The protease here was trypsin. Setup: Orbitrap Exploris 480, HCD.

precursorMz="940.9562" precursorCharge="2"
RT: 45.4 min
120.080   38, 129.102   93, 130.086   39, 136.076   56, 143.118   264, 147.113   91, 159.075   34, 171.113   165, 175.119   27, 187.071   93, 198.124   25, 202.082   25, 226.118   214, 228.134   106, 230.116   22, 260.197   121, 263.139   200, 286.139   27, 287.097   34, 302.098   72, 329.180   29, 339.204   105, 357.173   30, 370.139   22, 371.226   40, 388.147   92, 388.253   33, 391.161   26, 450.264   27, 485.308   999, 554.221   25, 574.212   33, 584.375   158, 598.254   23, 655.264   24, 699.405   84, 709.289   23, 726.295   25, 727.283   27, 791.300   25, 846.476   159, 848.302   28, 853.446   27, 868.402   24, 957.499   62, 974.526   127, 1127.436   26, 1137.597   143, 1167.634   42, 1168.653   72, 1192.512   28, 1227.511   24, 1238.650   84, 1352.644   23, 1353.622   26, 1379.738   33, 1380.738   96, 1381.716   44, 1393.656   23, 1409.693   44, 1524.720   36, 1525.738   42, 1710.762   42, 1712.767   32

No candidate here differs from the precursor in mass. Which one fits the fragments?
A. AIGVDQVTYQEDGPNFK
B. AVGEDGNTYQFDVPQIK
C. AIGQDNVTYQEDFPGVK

The answer is AVGEDGNTYQFDVPQIK, option B.

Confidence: high
Fragment annotation: Imm-F at 120.080, y1-H2O at 129.102, y1-NH3 at 130.086, Imm-Y at 136.076, a2 at 143.118, y1 at 147.113, int GE-CO at 159.075, b2 at 171.113, int GE at 187.071, int PQ-CO at 198.124, int PQ at 226.118, b3 at 228.134, y2 at 260.197, int VGE at 286.139, int DGN at 287.097, int GED at 302.098, a4 at 329.180, int PQI at 339.204, b4 at 357.173, y3-NH3 at 371.226, int DGNT at 388.147, y3 at 388.253, int QFD at 391.161, y4 at 485.308, int YQFD at 554.221, y5 at 584.375, y6 at 699.405, b8-H2O at 726.295, b8-NH3 at 727.283, y7 at 846.476, y8-NH3 at 957.499, y8 at 974.526, y9 at 1137.597, y10 at 1238.650, y12 at 1409.693, y13 at 1524.720